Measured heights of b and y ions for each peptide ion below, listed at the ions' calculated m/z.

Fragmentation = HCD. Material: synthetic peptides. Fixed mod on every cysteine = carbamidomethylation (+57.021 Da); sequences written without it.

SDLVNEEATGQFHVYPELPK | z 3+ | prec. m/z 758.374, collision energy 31
[
> 147.1128 | 26 (y1)
> 203.0663 | 25 (b2)
> 244.1656 | 92 (y2)
> 316.1503 | 100 (b3)
> 357.2496 | 16 (y3)
> 415.2187 | 22 (b4)
> 423.2420 | 3 (y7^2+)
> 486.2922 | 5 (y4)
> 491.7715 | 1 (y8^2+)
> 529.2617 | 9 (b5)
> 565.3057 | 6 (y9^2+)
> 583.3450 | 34 (y5)
> 629.3350 | 2 (y10^2+)
> 657.8457 | 8 (y11^2+)
> 658.3043 | 6 (b6)
> 708.3695 | 23 (y12^2+)
> 743.8881 | 19 (y13^2+)
> 746.4083 | 22 (y6)
> 764.3574 | 1 (b14^2+)
> 808.4094 | 21 (y14^2+)
> 845.4767 | 11 (y7)
> 872.9307 | 16 (y15^2+)
> 929.9521 | 48 (y16^2+)
> 979.4863 | 10 (y17^2+)
> 982.5356 | 15 (y8)
> 1129.6040 | 13 (y9)
> 1144.5117 | 1 (b11)
> 1257.6626 | 1 (y10)
> 1314.6841 | 6 (y11)
> 1415.7318 | 9 (y12)
]

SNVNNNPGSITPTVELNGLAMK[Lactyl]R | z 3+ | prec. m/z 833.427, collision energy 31
[
> 175.1190 | 75 (y1)
> 202.0822 | 57 (b2)
> 289.1600 | 1 (y4^2+)
> 301.1506 | 22 (b3)
> 374.2127 | 2 (y6^2+)
> 375.2350 | 31 (y2)
> 415.1936 | 25 (b4)
> 487.7762 | 2 (y8^2+)
> 506.2755 | 42 (y3)
> 529.2365 | 19 (b5)
> 577.3126 | 75 (y4)
> 643.2794 | 31 (b6)
> 690.3967 | 15 (y5)
> 700.8820 | 12 (y12^2+)
> 747.4182 | 69 (y6)
> 797.3536 | 11 (b8)
> 861.4611 | 100 (y7)
> 884.3857 | 6 (b9)
> 928.5009 | 6 (y17^2+)
> 974.5452 | 63 (y8)
> 985.5224 | 5 (y18^2+)
> 997.4697 | 16 (b10)
> 1098.5175 | 8 (b11)
> 1103.5878 | 46 (y9)
> 1202.6561 | 20 (y10)
> 1296.6179 | 3 (b13)
> 1303.7039 | 9 (y11)
> 1400.7566 | 39 (y12)
> 1501.8043 | 3 (y13)
> 1524.7289 | 3 (b15)
> 1614.8883 | 1 (y14)
> 1758.9419 | 1 (y16)
]

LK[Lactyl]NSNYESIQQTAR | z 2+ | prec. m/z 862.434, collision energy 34
[
> 175.1190 | 53 (y1)
> 246.1561 | 8 (y2)
> 314.2074 | 45 (b2)
> 347.2037 | 16 (y3)
> 428.2504 | 12 (b3)
> 475.2623 | 15 (y4)
> 515.2824 | 5 (b4)
> 603.3209 | 32 (y5)
> 716.4050 | 13 (y6)
> 803.4370 | 37 (y7)
> 932.4796 | 50 (y8)
> 1095.5430 | 42 (y9)
> 1209.5858 | 22 (y10)
> 1296.6179 | 43 (y11)
> 1410.6608 | 100 (y12)
]

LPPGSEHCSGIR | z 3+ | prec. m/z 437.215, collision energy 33
[
> 175.1190 | 18 (y1)
> 211.1441 | 9 (b2)
> 288.2030 | 2 (y2)
> 296.6472 | 2 (y5^2+)
> 345.2245 | 8 (y3)
> 365.1767 | 21 (y6^2+)
> 429.6980 | 3 (y7^2+)
> 432.2565 | 24 (y4)
> 473.2140 | 13 (y8^2+)
> 501.7247 | 34 (y9^2+)
> 550.2511 | 100 (y10^2+)
> 592.2872 | 47 (y5)
> 598.7775 | 7 (y11^2+)
> 729.3461 | 36 (y6)
> 858.3887 | 9 (y7)
> 945.4207 | 12 (y8)
> 1002.4421 | 27 (y9)
> 1099.4949 | 4 (y10)
]